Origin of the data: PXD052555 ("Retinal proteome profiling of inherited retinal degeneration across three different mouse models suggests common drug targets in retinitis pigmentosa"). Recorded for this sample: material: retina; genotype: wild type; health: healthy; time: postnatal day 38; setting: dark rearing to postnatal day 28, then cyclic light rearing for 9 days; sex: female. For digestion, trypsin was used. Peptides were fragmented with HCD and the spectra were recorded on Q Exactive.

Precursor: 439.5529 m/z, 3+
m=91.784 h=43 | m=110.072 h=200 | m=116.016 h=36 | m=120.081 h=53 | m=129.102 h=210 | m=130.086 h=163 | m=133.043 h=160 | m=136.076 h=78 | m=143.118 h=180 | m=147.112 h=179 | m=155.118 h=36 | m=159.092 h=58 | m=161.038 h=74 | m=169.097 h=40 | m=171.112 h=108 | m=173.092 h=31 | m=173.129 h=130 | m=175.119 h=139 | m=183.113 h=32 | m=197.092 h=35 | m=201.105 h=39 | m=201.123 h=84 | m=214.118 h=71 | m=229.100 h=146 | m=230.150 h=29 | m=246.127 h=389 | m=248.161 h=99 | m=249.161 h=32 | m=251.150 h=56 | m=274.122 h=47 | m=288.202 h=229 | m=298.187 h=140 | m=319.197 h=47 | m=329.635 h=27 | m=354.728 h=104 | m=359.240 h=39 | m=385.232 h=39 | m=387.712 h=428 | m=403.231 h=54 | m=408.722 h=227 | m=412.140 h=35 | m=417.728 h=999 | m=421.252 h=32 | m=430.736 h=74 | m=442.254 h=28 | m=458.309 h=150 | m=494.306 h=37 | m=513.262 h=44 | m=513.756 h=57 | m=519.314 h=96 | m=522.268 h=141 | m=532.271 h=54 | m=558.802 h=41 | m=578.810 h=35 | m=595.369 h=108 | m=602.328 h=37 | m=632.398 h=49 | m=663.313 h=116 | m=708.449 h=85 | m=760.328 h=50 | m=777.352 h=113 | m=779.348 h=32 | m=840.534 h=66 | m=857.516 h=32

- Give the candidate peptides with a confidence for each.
  #1 C(+57.02)IC(+57.02)NHLSLATK (0.99)

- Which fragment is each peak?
  immonium H (110.072), y1-H2O (129.102), y1-NH3 (130.086), a1 (133.043), y1 (147.112), y2-H2O (230.150), a2 (246.127), y2 (248.161), b2 (274.122), y3 (319.197), y7++ (385.232), int C(+57.02)NH (412.140), y8++ (442.254), y9-H2O++ (513.262), y9-NH3++ (513.756), y5 (519.314), y9++ (522.268), y10++ (578.810), y6 (632.398)
Another precursor seems to contribute: VNMEDLR [z=2] - y1 (175.119), b2 (214.118), y2 (288.202), y3 (403.231), y4 (532.271), y5 (663.313), y6 (777.352)